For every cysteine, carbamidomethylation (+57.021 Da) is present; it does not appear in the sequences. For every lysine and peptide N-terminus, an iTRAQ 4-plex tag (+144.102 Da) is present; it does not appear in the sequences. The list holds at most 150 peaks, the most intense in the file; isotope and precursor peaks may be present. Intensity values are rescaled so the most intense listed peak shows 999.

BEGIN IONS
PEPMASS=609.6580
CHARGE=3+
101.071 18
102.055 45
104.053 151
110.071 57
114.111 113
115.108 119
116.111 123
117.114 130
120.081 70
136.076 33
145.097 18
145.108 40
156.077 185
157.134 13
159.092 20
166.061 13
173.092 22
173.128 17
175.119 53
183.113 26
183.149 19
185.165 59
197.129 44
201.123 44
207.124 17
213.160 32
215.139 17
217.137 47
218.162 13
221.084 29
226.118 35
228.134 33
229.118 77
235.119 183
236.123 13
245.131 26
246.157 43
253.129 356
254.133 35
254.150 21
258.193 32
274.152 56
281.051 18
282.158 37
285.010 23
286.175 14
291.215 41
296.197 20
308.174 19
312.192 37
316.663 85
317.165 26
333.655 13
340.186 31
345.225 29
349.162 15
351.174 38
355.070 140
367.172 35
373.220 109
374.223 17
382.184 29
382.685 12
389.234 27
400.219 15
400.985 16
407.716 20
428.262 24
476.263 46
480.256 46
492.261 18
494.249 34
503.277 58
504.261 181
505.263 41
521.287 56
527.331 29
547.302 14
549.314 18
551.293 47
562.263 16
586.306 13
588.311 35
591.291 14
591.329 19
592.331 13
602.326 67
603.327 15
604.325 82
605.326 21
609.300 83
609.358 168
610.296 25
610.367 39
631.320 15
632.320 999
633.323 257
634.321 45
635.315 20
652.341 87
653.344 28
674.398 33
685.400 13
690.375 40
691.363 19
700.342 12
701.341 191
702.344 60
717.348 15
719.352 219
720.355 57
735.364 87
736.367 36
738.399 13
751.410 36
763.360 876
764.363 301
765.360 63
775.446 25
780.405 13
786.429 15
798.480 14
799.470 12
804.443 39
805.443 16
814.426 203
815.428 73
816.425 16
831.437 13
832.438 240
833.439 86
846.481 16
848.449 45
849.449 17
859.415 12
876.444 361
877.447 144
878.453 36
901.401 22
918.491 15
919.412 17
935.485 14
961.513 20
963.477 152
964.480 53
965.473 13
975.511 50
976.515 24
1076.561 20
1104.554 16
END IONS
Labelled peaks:
b_4 632.320
y_2 253.129
b_4+i 633.323
b_6 832.438
b_5 719.352
b_6-H2O 814.426
b_5-H2O 701.341
y_1 156.077
y_2-H2O 235.119
b_7 963.477
M immonium 104.053
reporter ion 117.114
reporter ion 116.111
reporter ion 115.108
reporter ion 114.111
y_6 652.341
b_6+i 833.439
a_4 604.325
b_6-H2O+i 815.428
b_5-H2O+i 702.344
LV-CO internal 185.165
b_3 503.277
H immonium 110.071
b_5+i 720.355
b_7+i 964.480
y_5 551.293
LM-CO internal 217.137
y_4 480.256
E immonium 102.055
b_4+2i 634.321
SL internal 201.123
intact tag 145.108
a_6 804.443
y_7 751.410
y_2+i 254.133
y_3 367.172
LN internal 228.134
LV internal 213.160
b_1 258.193
y_6+i 653.344
b_2 389.234
LM internal 245.131
SL-H2O internal 183.113
TA internal 173.092
a_4+i 605.326
b_8 1076.561
y_6-NH3 635.315
TA-CO internal 145.097
SL-CO internal 173.128
a_6+i 805.443
b_6-H2O+2i 816.425
y_8-H2O 846.481
y_3-H2O 349.162
TALN internal 400.219
TAL internal 286.175
a_7 935.485
y_2-H2O+i 236.123
Assignment: LMNESLMLVTALNPH - confident, 99%
PTMs: only the fixed ones
Monoisotopic mass: 1825.9552 Da
Share of listed intensity explained: 52%
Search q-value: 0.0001
Peptide ends: one end was not made by the enzyme

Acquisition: Taxon: Mus musculus. Conditions of this sample: material: sperm; itraq mix: Cmtm4 knockout and wild type. Cleavage enzyme: trypsin. MS instrument: Q Exactive.